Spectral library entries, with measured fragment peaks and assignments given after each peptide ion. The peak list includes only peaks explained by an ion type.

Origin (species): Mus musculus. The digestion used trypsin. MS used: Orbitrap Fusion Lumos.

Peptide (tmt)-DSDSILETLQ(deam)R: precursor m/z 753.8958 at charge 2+
{102.05, 14%} (imm. E);{112.09, 4%} (imm. R-NH3);{157.11, 4%} (y1-H2O);{158.09, 7%} (y1-NH3);{175.12, 85%} (y1)
{187.14, 5%} (internal-TL-CO);{213.09, 10%} (internal-ET-H2O);{215.14, 9%} (internal-TL);{230.17, 66%} (intact tag);{231.10, 4%} (internal-ET)
{243.13, 14%} (internal-LE);{287.13, 12%} (y2-NH3);{304.16, 7%} (y2);{326.17, 11%} (internal-LET-H2O);{344.18, 7%} (internal-LET)
{345.20, 40%} (b1);{400.22, 8%} (y3-NH3);{404.23, 8%} (a2);{417.25, 7%} (y3);{432.23, 7%} (b2)
{501.27, 7%} (y4-NH3);{518.29, 51%} (y4);{547.26, 79%} (b3);{616.28, 8%} (b4-H2O);{634.29, 45%} (b4)
{647.33, 7%} (y5);{719.38, 20%} (a5);{729.36, 8%} (b5-H2O);{744.89, 49%} (p-H2O^2);{747.37, 79%} (b5)
{760.42, 14%} (y6);{832.46, 5%} (a6);{860.45, 55%} (b6);{873.50, 10%} (y7);{960.53, 100%} (y8)
{961.50, 8%} (a7);{989.50, 65%} (b7);{1057.55, 5%} (y9-H2O);{1072.53, 24%} (b8-H2O);{1075.56, 15%} (y9)
{1090.54, 30%} (b8);{1162.59, 63%} (y10);{1185.62, 7%} (b9-H2O);{1203.63, 12%} (b9);{1332.66, 26%} (b10)
Posterior probability: 0.99